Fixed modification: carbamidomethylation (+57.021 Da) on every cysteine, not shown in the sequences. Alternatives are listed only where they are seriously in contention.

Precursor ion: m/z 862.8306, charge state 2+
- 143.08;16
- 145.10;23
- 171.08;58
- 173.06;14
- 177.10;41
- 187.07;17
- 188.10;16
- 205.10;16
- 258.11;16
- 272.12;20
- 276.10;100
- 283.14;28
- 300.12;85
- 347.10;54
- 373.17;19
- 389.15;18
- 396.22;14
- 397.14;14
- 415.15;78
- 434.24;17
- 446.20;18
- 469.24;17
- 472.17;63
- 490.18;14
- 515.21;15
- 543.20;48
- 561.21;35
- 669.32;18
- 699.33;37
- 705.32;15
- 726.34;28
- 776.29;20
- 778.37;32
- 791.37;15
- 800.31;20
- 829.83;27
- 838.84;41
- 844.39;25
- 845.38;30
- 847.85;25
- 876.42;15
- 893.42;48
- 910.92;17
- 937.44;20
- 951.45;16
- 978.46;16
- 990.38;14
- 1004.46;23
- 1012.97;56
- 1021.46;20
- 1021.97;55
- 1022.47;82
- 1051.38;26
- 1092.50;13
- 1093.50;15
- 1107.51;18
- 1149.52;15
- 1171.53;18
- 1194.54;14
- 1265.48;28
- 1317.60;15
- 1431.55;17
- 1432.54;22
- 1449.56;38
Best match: GECIDVDECEKNPC
Chance of being right: 70%
Neutral mass: 1723.647 Da
Peaks accounted for:
- 143.08;16 <unassigned>
- 145.10;23 <unassigned>
- 171.08;58 <unassigned>
- 173.06;14 <unassigned>
- 177.10;41 <unassigned>
- 187.07;17 <b2>
- 188.10;16 <unassigned>
- 205.10;16 <unassigned>
- 258.11;16 <unassigned>
- 272.12;20 <unassigned>
- 276.10;100 <y2>
- 283.14;28 <unassigned>
- 300.12;85 <unassigned>
- 347.10;54 <b3>
- 373.17;19 <unassigned>
- 389.15;18 <unassigned>
- 396.22;14 <unassigned>
- 397.14;14 <unassigned>
- 415.15;78 <unassigned>
- 434.24;17 <unassigned>
- 446.20;18 <unassigned>
- 469.24;17 <unassigned>
- 472.17;63 <unassigned>
- 490.18;14 <unassigned>
- 515.21;15 <unassigned>
- 543.20;48 <unassigned>
- 561.21;35 <unassigned>
- 669.32;18 <unassigned>
- 699.33;37 <unassigned>
- 705.32;15 <unassigned>
- 726.34;28 <unassigned>
- 776.29;20 <unassigned>
- 778.37;32 <unassigned>
- 791.37;15 <unassigned>
- 800.31;20 <unassigned>
- 829.83;27 <unassigned>
- 838.84;41 <unassigned>
- 844.39;25 <unassigned>
- 845.38;30 <unassigned>
- 847.85;25 <unassigned>
- 876.42;15 <unassigned>
- 893.42;48 <unassigned>
- 910.92;17 <unassigned>
- 937.44;20 <unassigned>
- 951.45;16 <unassigned>
- 978.46;16 <unassigned>
- 990.38;14 <unassigned>
- 1004.46;23 <unassigned>
- 1012.97;56 <unassigned>
- 1021.46;20 <unassigned>
- 1021.97;55 <unassigned>
- 1022.47;82 <unassigned>
- 1051.38;26 <y8>
- 1092.50;13 <unassigned>
- 1093.50;15 <unassigned>
- 1107.51;18 <unassigned>
- 1149.52;15 <unassigned>
- 1171.53;18 <unassigned>
- 1194.54;14 <unassigned>
- 1265.48;28 <y10>
- 1317.60;15 <unassigned>
- 1431.55;17 <b12-H2O>
- 1432.54;22 <b12-NH3>
- 1449.56;38 <b12>

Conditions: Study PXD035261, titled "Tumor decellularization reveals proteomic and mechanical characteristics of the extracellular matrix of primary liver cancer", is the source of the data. The material is from Homo sapiens. Protein cleavage by trypsin. Which instrument and fragmentation? Orbitrap Fusion Lumos and HCD.